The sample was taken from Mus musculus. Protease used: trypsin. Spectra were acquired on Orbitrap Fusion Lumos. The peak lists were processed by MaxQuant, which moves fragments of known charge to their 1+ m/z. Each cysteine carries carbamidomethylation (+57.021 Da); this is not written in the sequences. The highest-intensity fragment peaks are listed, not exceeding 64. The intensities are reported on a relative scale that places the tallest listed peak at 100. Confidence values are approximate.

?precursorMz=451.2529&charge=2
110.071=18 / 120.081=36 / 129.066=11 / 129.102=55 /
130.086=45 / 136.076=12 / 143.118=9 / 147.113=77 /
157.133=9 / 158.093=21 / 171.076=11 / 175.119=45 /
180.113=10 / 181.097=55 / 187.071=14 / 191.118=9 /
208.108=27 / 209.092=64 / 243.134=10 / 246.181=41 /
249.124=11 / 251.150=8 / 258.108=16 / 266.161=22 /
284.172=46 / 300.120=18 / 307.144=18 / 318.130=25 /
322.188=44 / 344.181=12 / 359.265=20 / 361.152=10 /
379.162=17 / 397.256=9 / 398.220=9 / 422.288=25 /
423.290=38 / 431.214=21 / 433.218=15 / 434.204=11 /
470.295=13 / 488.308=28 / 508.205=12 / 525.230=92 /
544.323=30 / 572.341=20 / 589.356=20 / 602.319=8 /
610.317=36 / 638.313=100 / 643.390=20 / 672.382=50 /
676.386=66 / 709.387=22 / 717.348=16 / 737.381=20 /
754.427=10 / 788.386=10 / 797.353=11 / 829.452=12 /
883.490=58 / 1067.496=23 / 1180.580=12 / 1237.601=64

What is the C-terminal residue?
Lysine (K).

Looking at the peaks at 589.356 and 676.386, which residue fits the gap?
A difference of 87.030 is observed; it matches serine (S), residue mass 87.032.

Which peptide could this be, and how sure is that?
1. QPSTELVK 0.99

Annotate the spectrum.
m/z 147.113: y1
m/z 246.181: y2
m/z 359.265: y3
m/z 488.308: y4
m/z 589.356: y5
m/z 676.386: y6
m/z 129.102: y1-H2O
m/z 130.086: y1-NH3
m/z 470.295: y4-H2O
m/z 208.108: b2-H2O
m/z 209.092: b2-NH3
m/z 525.230: b5-H2O
m/z 638.313: b6-H2O
m/z 737.381: b7-H2O
m/z 300.120: STE-H2O internal
m/z 318.130: STE internal
m/z 344.181: TEL internal
m/z 431.214: STEL internal